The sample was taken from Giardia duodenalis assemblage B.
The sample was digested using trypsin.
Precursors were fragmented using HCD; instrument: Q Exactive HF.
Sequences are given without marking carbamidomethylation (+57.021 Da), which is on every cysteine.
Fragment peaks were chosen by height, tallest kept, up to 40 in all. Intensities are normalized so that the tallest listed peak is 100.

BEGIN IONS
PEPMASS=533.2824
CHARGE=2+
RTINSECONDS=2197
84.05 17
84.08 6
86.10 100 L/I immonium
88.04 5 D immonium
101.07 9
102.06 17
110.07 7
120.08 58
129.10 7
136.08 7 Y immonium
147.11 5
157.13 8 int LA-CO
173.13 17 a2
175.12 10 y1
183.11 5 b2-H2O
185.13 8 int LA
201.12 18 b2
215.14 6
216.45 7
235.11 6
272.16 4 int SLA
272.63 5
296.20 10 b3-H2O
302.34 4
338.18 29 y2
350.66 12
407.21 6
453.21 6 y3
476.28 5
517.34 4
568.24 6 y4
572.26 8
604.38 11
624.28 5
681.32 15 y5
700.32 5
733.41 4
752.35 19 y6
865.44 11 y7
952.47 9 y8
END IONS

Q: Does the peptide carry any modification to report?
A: No modification to report.

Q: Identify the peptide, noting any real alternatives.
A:
1. LSLALDDYR - confident, 99%

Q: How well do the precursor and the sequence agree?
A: The m/z calculates to 533.2824, so the error is 0.0 ppm.

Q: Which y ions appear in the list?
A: y1, y2, y3, y4, y5, y6, y7 and y8.